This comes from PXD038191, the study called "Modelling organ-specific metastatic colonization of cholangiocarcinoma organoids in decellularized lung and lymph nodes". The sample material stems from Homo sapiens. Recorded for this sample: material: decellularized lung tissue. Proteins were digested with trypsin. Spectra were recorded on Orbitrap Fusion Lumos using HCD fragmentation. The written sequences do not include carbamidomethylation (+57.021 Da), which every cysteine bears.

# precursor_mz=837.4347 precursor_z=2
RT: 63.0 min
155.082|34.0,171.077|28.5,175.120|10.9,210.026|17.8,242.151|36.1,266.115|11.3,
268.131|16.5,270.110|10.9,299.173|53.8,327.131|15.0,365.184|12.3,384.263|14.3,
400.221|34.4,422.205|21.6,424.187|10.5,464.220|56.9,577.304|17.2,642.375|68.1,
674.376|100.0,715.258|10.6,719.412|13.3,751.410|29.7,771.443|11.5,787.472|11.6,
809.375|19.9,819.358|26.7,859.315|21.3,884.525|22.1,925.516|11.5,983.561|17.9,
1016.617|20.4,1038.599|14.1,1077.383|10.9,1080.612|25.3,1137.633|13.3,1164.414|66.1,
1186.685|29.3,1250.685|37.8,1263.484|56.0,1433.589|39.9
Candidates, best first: {"GDPGPP(ox)GPPPVILP(ox)GM(ox)K": "75%"}
Observed mass: 1672.855 Da
Ion assignments:
| m/z | ion |
|---|---|
| 674.376 | y13++ |
| 642.375 | y13-CH4SO++ |
| 464.220 | y4 |
| 1250.685 | y12 |
| 400.221 | y4-CH4SO |
| 751.410 | y15++ |
| 1186.685 | y12-CH4SO |
| 1080.612 | y10 |
| 422.205 | PGPP(ox)G internal |
| 1016.617 | y10-CH4SO |
| 983.561 | y9 |
| 577.304 | y5 |
| 268.131 | GPP(ox) internal |
| 327.131 | b4 |
| 719.412 | y15-CH4SO++ |
| 1137.633 | y11 |
| 365.184 | PGPP(ox) internal |
| 270.110 | b3 |
| 424.187 | b5 |